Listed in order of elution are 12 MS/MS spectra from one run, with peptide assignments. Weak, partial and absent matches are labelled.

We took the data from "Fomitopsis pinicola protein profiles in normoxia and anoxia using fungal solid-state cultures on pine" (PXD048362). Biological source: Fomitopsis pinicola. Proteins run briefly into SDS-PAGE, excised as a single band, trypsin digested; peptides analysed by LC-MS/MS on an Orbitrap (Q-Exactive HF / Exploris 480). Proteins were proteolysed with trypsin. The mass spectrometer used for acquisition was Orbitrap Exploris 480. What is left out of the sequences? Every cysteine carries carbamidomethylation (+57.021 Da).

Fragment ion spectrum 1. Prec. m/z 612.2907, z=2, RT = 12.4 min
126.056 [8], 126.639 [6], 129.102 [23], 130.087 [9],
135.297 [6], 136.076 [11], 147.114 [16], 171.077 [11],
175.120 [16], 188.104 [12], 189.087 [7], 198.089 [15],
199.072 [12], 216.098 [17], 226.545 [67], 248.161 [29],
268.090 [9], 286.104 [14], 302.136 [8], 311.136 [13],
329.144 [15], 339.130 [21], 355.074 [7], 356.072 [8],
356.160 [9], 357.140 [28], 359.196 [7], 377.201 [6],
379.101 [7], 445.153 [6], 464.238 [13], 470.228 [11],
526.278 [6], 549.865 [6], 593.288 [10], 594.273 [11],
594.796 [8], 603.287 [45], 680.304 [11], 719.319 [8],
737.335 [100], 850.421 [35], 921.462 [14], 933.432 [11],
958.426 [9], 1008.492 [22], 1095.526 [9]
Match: QSSALGSESETK - secure
Peak annotations: 129.102 y1-18; 130.087 y1-17; 147.114 y1; 188.104 a2; 198.089 b2-18; 199.072 b2-17; 216.098 b2; 248.161 y2; 286.104 b3-17; 356.160 b4-18; 357.140 b4-17; 359.196 y3-18; 377.201 y3; 464.238 y4; 470.228 b5-17; 593.288 y5; 603.287 precursor-18^2; 680.304 y6; 719.319 y7-18; 737.335 y7; 850.421 y8; 921.462 y9; 958.426 b10-18; 1008.492 y10; 1095.526 y11

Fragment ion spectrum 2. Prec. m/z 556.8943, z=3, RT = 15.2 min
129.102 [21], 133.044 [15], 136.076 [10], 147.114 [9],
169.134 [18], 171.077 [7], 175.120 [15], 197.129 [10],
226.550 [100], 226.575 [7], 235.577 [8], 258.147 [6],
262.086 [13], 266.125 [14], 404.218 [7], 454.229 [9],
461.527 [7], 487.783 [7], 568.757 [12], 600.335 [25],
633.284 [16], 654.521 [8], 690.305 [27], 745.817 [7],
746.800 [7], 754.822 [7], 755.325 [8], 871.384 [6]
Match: CENEACPRPGCYR - probable
Peak annotations: 133.044 a1; 136.076 imm(Y); 175.120 y1; 262.086 a2; 568.757 y9^2; 633.284 y10^2; 690.305 y11^2; 745.817 y12-18^2; 754.822 y12^2; 755.325 y12^2 M+1

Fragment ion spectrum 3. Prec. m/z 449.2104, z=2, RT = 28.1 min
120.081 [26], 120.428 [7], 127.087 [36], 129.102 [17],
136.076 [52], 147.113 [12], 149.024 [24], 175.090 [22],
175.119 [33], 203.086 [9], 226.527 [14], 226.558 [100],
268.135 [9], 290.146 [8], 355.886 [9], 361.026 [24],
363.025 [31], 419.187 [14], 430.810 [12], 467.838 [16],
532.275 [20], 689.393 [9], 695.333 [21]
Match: AMYLEDR - secure
Peak annotations: 136.076 imm(Y); 175.090 a2; 175.119 y1; 203.086 b2; 290.146 y2; 419.187 y3; 532.275 y4; 695.333 y5

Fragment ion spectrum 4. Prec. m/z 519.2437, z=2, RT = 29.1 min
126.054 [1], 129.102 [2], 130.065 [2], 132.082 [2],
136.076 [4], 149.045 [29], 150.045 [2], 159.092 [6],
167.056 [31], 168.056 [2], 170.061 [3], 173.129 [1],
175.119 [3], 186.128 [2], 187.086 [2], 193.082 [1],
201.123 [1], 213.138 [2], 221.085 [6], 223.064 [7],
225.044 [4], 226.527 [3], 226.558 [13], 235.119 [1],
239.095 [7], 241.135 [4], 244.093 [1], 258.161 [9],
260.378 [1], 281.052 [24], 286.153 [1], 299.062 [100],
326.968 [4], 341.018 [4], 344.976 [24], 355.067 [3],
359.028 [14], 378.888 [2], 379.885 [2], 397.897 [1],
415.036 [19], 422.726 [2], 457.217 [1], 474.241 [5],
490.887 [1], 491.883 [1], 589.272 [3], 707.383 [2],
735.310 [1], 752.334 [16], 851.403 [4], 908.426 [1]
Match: WVYDNGGAR - probable
Peak annotations: 136.076 imm(Y); 159.092 imm(W); 175.119 y1; 258.161 a2; 286.153 b2; 457.217 y5-17; 474.241 y5; 589.272 y6; 735.310 b6; 752.334 y7; 851.403 y8

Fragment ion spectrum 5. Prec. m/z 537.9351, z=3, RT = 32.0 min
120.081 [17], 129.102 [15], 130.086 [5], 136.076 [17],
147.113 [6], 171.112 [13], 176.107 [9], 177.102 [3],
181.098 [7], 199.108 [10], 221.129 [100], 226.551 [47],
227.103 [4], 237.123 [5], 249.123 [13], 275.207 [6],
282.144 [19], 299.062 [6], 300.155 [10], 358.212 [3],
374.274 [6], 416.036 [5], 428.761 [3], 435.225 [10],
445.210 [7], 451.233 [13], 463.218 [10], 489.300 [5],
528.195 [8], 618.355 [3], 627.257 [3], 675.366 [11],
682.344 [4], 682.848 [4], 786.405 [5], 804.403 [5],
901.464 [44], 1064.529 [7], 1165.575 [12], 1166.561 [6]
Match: TFPTTYPEGEDVKK - secure
Peak annotations: 120.081 imm(F); 129.102 y1-18; 130.086 y1-17; 136.076 imm(Y); 147.113 y1; 171.112 PT-28 internal; 181.098 PT-18 internal; 199.108 PT internal; 221.129 a2; 227.103 PE internal; 249.123 b2; 275.207 y2; 282.144 PTT-18 internal; 300.155 PTT internal; 374.274 y3; 451.233 y8^2; 463.218 PTTY internal; 489.300 y4; 528.195 PEGED internal; 618.355 y5; 627.257 PEGEDV internal; 675.366 y6; 682.344 y12^2; 682.848 y12^2 M+1; 786.405 y7-18; 804.403 y7; 901.464 y8; 1064.529 y9; 1165.575 y10

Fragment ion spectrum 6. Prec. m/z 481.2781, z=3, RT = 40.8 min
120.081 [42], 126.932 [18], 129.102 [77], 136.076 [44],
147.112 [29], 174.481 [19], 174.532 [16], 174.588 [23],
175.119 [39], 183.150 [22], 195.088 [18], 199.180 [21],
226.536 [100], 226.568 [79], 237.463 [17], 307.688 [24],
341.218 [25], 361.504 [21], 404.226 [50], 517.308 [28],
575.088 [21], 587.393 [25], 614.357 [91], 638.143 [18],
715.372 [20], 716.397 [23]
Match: ILKECALPLTGAR - probable
Peak annotations: 175.119 y1; 199.180 a2; 307.688 y6^2; 404.226 y4; 517.308 y5; 614.357 y6; 715.372 b6

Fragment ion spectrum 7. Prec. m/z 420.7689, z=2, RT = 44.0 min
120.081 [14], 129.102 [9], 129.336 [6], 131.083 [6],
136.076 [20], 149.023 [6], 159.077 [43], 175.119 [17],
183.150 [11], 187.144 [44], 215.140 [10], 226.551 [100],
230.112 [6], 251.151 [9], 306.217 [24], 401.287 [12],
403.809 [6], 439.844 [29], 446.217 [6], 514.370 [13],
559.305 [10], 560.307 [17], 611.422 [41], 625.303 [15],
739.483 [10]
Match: TGAPILLR - uncertain; TGAPLLLR - uncertain
Peak annotations for the leading candidate: 131.083 a2; 159.077 b2; 175.119 y1; 230.112 b3; 306.217 y5^2; 401.287 y3; 514.370 y4; 611.422 y5; 739.483 y7

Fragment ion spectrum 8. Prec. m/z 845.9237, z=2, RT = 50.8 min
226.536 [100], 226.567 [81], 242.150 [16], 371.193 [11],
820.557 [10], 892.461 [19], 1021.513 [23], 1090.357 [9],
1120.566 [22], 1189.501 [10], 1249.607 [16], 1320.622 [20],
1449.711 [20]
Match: IQEAEVEAQATAFQR - probable
Peak annotations: 242.150 b2; 371.193 b3; 892.461 y8; 1021.513 y9; 1120.566 y10; 1249.607 y11; 1449.711 y13

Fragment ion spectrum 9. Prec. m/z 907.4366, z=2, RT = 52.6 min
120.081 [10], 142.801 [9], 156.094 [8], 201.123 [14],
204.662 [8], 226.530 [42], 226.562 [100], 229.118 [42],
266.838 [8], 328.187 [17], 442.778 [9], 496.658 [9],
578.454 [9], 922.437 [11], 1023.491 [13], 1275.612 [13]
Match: DIVFTSGATESNNM[+15.9949]AIK - probable
Peak annotations: 120.081 imm(F); 201.123 a2; 229.118 b2; 328.187 b3; 922.437 y8; 1023.491 y9; 1275.612 y13-64

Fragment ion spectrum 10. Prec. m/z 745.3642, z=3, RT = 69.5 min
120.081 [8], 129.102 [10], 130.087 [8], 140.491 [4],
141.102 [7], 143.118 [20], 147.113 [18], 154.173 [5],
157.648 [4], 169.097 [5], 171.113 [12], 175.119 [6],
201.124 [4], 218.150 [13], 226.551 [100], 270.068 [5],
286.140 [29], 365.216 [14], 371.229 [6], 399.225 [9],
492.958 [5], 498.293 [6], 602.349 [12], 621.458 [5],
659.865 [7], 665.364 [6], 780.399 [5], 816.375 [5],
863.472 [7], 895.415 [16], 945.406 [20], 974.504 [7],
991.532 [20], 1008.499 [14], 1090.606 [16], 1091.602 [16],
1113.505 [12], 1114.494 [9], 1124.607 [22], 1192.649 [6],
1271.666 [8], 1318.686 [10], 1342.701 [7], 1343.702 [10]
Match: LRDCDVGEPAIIDDEFITR - probable
Peak annotations: 120.081 imm(F); 175.119 y1; 665.364 y5; 780.399 y6; 816.375 b7; 895.415 y7; 945.406 b8; 1008.499 y8; 1113.505 b10; 1271.666 y11-18

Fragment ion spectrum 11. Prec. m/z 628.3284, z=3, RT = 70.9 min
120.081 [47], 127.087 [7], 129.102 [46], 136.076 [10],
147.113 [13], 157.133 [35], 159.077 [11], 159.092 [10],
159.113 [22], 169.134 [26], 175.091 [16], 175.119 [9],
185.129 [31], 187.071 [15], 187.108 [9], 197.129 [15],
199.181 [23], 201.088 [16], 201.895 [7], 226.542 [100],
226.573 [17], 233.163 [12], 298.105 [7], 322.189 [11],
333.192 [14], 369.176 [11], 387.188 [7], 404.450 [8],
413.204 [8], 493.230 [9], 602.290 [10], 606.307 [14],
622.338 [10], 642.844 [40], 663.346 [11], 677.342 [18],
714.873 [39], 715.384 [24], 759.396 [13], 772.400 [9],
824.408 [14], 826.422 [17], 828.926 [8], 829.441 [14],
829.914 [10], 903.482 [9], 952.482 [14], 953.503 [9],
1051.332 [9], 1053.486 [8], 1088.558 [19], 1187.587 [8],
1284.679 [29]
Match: LAEEGVPVSEIHAFAWK - probable
Peak annotations: 120.081 imm(F); 129.102 y1-18; 147.113 y1; 157.133 a2; 159.092 imm(W); 185.129 b2; 322.189 IHA internal; 333.192 y2; 413.204 PVSE internal; 622.338 y5; 642.844 y11^2; 663.346 PVSEIH internal; 759.396 y6; 1088.558 y9; 1284.679 y11

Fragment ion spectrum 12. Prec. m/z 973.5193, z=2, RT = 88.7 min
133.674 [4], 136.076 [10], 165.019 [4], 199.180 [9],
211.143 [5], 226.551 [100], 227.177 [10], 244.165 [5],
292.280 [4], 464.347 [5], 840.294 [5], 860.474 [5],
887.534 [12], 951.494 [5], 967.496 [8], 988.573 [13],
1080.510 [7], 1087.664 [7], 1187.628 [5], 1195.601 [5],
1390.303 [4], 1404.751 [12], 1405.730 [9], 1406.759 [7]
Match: ILEGEPIQVYLSTMQPK - probable
Peak annotations: 136.076 imm(Y); 199.180 a2; 227.177 b2; 244.165 y2; 967.496 y8; 1404.751 y12